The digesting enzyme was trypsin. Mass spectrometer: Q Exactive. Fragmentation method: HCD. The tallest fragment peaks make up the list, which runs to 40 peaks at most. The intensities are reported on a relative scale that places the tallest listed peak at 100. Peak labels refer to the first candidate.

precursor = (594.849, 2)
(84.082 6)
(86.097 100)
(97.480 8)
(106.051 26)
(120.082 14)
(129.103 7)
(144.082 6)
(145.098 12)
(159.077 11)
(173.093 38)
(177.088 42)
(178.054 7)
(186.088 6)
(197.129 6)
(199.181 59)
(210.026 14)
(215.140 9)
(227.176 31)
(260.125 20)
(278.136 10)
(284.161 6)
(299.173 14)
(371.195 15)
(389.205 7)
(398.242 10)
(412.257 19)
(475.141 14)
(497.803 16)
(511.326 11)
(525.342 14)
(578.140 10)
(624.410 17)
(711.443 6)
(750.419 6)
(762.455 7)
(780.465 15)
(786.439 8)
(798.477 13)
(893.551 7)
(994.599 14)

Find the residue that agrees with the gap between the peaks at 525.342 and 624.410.
gap=99.068; residue=valine (V); residue mass=99.068

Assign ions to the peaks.
106.051 y1
177.088 y2
278.136 y3
227.176 b2
412.257 b4
525.342 b5
624.410 b6
711.443 b7
798.477 b8
159.077 y2-H2O
260.125 y3-H2O
780.465 b8-H2O
893.551 b9-H2O
994.599 b10-H2O
199.181 a2
145.098 int(TA-CO)
173.093 int(TA)
186.088 int(GQ)
197.129 int(IT-H2O)
215.140 int(IT)
299.173 int(IGQ)
389.205 int(SSIT)
398.242 int(GQIV)
86.097 immonium L/I

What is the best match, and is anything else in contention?
LIGQIVSSITAS
Confidence in the match: confident